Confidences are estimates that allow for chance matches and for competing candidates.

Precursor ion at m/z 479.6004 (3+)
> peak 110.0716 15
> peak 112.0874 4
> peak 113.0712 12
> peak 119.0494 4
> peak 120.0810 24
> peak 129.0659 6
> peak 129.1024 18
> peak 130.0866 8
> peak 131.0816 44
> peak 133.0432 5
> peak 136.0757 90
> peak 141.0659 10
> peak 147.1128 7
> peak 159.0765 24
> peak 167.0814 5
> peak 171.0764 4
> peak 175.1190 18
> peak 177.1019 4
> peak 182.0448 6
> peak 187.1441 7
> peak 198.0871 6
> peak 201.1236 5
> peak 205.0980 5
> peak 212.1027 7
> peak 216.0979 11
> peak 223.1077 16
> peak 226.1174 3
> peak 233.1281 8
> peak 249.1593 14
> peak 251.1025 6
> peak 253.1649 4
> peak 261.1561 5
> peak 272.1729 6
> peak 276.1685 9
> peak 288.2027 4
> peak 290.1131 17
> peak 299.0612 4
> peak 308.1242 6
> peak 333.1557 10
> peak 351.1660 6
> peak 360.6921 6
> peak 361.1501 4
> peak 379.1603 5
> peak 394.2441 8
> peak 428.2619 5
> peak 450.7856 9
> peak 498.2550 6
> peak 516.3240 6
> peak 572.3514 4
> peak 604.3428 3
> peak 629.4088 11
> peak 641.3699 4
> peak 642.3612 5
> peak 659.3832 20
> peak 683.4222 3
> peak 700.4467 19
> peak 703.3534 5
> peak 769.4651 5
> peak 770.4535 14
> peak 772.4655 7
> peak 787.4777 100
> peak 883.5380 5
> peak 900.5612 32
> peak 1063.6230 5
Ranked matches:
#1 ASAGSYISALRVNK: very strong, 99%
Elemental formula: C62H105N19O20
Explained intensity: 69%
Bond coverage: 10 of 13
From protein: Proteasome subunit beta type-8 (PSMB8, P28062)
Residues: 92-105
Observed mass: 1435.779 Da
Residues whose order the peaks leave open: A1-S2, G4-S5, R11-V12
Fragment ions: 787.4777 (y7), 136.0757 (immonium Y), 131.0816 (y2^2+), 900.5612 (y8), 159.0765 (b2), 700.4467 (y6), 129.1024 (y1-18), 290.1131 (int(GSY-18)), 223.1077 (int(SY-28)), 770.4535 (y7-17), 629.4088 (y5), 216.0979 (int(SAG)), 141.0659 (b2-18), 450.7856 (y8^2+), 130.0866 (y1-17), 394.2441 (y7^2+), 147.1128 (y1), 212.1027 (b3-18), 516.3240 (y4), 198.0871 (int(SAG-18)), 251.1025 (int(SY)), 129.0659 (int(AG)), 308.1242 (int(GSY)), 769.4651 (y7-18), 428.2619 (int(SALR)), 261.1561 (y2), 201.1236 (int(IS)), 379.1603 (int(AGSY)), 1063.6230 (y9), 883.5380 (y8-17), 112.0874 (immonium R-17), 604.3428 (y11^2+), 683.4222 (y6-17)

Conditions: The sample derives from Homo sapiens. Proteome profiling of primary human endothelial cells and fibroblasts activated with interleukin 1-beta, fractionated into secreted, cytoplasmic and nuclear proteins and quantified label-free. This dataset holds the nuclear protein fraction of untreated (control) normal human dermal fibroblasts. Conditions of this sample: material: primary fibroblasts; treatment: untreated control; extract: nuclear protein fraction; method: LC-MS/MS Q Exactive, data-dependent, label-free. The protease used was trypsin. Fragmented by HCD.